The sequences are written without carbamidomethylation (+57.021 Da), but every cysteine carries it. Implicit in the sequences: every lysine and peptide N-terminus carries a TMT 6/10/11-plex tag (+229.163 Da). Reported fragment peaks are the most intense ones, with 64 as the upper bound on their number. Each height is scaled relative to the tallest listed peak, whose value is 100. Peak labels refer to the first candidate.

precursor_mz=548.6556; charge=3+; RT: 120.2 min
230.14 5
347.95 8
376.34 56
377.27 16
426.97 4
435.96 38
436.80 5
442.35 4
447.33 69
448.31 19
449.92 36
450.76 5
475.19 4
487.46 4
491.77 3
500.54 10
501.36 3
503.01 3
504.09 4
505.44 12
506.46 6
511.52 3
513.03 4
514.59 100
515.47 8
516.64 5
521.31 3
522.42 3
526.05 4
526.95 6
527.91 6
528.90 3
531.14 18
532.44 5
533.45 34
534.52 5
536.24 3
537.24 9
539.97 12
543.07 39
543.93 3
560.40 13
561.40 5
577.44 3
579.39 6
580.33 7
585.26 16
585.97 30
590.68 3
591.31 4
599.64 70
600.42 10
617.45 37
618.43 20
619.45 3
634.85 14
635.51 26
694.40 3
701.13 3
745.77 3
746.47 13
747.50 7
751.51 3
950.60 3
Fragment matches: 514.59 (b7++), 599.64 (b9++), 447.33 (y2+), 376.34 (y1+ or b5++), 617.45 (y4+), 449.92 (b6++), 533.45 (y8++), 618.43 (y4+ iso1), 448.31 (y2+ iso1), 634.85 (b10++), 746.47 (y5+), 560.40 (y3+), 505.44 (b7-H2O++), 347.95 (b4++), 747.50 (y5+ iso1), 579.39 (b3+), 442.35 (b2+), 950.60 (y7+), 694.40 (b4+), 751.51 (b5+)
Candidate: IVHDGFEGLAK (0.99)
Modified residues: only the fixed ones; Monoisotopic mass: 1642.9448 Da; Error: +0.1 ppm; Share of listed intensity explained: 59%; Protein's organism: Mus musculus; Observed mass: 1642.945 Da; Cleavage: one end was not made by the enzyme

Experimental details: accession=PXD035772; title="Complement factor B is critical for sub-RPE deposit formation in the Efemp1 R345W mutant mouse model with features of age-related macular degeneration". The specimen is from Mus musculus. Proteolysis: trypsin. MS instrument: Orbitrap Fusion Lumos | fragmentation: CID. Expect fragment mass errors of up to 0.5 m/z.